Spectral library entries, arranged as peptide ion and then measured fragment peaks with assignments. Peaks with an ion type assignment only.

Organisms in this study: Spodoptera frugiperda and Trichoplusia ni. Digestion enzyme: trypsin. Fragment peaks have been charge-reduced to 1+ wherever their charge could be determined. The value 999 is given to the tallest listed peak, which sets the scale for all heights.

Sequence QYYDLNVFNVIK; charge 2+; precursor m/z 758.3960
> 136.0761;931 [immonium Y]
> 147.1133;246 [y1]
> 200.1399;290 [LN-28 internal]
> 214.1191;135 [NV internal]
> 228.1349;161 [LN internal]
> 260.1974;327 [y2]
> 262.1192;209 [FN internal]
> 264.1348;895 [a2]
> 274.1192;246 [b2-18]
> 279.0980;434 [YD internal]
> 292.1297;239 [b2]
> 359.2660;146 [y3]
> 361.1883;349 [NVF internal]
> 438.1664;226 [b3-17]
> 473.3093;295 [y4]
> 552.2100;219 [b4-18]
> 553.1942;437 [b4-17]
> 620.3806;480 [y5]
> 719.4479;332 [y6]
> 779.3360;396 [b6-18]
> 833.4917;772 [y7]
> 878.4012;605 [b7-18]
> 946.5760;479 [y8]
> 1025.4766;261 [b8-18]
> 1061.6014;777 [y9]
> 1139.5187;560 [b9-18]
> 1224.6650;999 [y10]
> 1238.5853;318 [b10-18]
> 1387.7311;138 [y11]
Confidence: 0.99

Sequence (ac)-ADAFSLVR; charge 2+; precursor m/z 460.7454
> 120.0810;99 [immonium F]
> 158.0926;15 [y1-17]
> 159.0765;93 [DA-28 internal]
> 175.1192;149 [y1]
> 187.0716;47 [DA internal]
> 191.1182;33 [AF-28 internal]
> 201.1239;18 [SL internal]
> 207.1129;10 [FS-28 internal]
> 219.1130;12 [AF internal]
> 229.0820;359 [b2]
> 235.1086;21 [FS internal]
> 257.1608;60 [y2-17]
> 272.1240;142 [a3]
> 274.1881;79 [y2]
> 300.1191;249 [b3]
> 300.1921;14 [SLV internal]
> 330.1832;25 [FSL-18 internal]
> 348.1931;14 [FSL internal]
> 370.2458;16 [y3-17]
> 387.2715;129 [y3]
> 447.1876;14 [b4]
> 456.2934;15 [y4-18]
> 457.2789;23 [y4-17]
> 474.3036;780 [y4]
> 516.2143;12 [b5-18]
> 603.3612;49 [y5-18]
> 604.3481;33 [y5-17]
> 621.3721;999 [y5]
> 674.3994;13 [y6-18]
> 692.4103;301 [y6]
> 789.4226;42 [y7-18]
> 807.4367;326 [y7]
Confidence: 0.99

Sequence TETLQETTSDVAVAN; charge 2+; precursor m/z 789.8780
> 133.0609;683 [y1]
> 171.1122;110 [VA internal]
> 187.0714;423 [y2-17]
> 204.0981;680 [y2]
> 231.0974;144 [b2]
> 303.1634;99 [y3]
> 314.1386;94 [b3-18]
> 332.1439;302 [b3]
> 343.1956;86 [TLQ internal]
> 427.2206;111 [b4-18]
> 573.2867;124 [b5]
> 702.3309;132 [b6]
> 1088.4796;121 [b10-18]
> 1106.4811;999 [b10]
> 1258.5922;110 [b12-18]
Confidence: 0.99

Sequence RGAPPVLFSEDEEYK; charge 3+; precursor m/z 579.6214
> 120.0811;625 [immonium F]
> 129.1024;138 [y1-18]
> 147.1128;105 [y1]
> 191.6136;129 [b4^2+]
> 233.1653;411 [LF-28 internal]
> 240.1396;140 [b5^2+]
> 261.1599;278 [LF internal]
> 285.1669;390 [b3]
> 310.1770;162 [y2]
> 382.2199;262 [b4]
> 663.4276;305 [a7]
> 683.2897;177 [y5]
> 691.4269;893 [b7]
> 812.3296;272 [y6]
> 899.3632;999 [y7]
> 1046.4320;799 [y8]
> 1159.5133;164 [y9]
Confidence: 0.99